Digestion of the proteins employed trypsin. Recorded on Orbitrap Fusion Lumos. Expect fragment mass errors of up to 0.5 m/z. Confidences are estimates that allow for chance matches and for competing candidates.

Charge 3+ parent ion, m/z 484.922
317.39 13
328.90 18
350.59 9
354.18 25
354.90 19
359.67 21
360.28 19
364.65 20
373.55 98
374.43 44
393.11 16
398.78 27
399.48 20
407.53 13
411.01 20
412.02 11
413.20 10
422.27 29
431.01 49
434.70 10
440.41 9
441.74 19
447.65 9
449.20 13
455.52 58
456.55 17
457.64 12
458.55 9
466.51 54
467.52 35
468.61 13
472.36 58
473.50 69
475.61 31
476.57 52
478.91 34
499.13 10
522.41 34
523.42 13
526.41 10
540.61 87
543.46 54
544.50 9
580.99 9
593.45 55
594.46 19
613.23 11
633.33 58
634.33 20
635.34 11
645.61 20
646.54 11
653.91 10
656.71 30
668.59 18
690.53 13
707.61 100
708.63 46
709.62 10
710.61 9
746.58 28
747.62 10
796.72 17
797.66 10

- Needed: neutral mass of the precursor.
  Neutral mass: 1451.744 Da; formula: (m/z − 1.00728) × 3.

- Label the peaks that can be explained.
  y3 +LFK 407.53, y4 +D 522.41, y5 +A 593.45, y6 +N 707.61, y7^2+ +L 411.01, y8^2+ +E 475.61, b5 633.33, b5^2+ 317.39, b6 +L 746.58, b7^2+ +N 431.01, b8^2+ +A 466.51, b11^2+ +DLF 653.91, y4 iso1 523.42, y5 iso1 594.46, b5 iso1 634.33, y6 iso1 708.63, b6 iso1 747.62

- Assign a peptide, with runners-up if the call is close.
  ARFEELNADLFK (0.99)

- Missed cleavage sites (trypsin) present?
  1 missed: after R2.

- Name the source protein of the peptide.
  Uncharacterized protein (SELMODRAFT_444846, D8SDD9), residues 324 to 335; it is shared, with other genes numbering 4.